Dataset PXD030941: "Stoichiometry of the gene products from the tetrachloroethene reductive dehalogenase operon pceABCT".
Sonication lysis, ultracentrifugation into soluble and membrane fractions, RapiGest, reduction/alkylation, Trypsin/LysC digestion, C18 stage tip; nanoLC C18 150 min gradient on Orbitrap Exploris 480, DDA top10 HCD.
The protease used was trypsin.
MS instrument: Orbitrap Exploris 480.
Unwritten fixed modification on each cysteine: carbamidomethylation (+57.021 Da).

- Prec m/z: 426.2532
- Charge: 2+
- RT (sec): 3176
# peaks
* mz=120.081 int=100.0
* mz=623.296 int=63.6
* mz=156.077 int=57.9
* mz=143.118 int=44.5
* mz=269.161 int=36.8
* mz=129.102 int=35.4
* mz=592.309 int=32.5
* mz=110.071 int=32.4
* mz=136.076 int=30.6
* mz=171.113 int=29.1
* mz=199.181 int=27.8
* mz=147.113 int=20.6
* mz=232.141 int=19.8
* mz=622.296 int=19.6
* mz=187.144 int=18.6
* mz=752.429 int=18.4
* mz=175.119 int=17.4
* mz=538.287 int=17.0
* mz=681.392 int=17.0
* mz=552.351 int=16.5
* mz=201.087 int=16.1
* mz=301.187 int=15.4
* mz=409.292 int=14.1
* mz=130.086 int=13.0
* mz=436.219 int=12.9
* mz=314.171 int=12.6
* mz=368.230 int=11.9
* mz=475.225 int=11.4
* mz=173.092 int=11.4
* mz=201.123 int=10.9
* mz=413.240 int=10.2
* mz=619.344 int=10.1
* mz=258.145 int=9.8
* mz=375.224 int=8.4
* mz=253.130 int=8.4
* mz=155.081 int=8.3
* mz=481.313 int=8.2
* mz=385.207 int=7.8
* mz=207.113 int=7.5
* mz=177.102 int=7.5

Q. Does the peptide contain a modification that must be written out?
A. None.

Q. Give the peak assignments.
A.
mz,ion
110.071,imm. H
143.118,a(2)
156.077,y(1)
171.113,b(2)
269.161,y(2)
314.171,int(EAL)
368.230,y(3)
385.207,int(AEAL)
413.240,int(EALV)
481.313,y(4)
552.351,y(5)
681.392,y(6)
752.429,y(7)

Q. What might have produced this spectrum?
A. VAEALVLH
Reliability: confident, 99%
Other possibilities: none

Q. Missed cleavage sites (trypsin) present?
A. The peptide contains none.

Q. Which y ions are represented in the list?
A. y1, y2, y3, y4, y5, y6 and y7.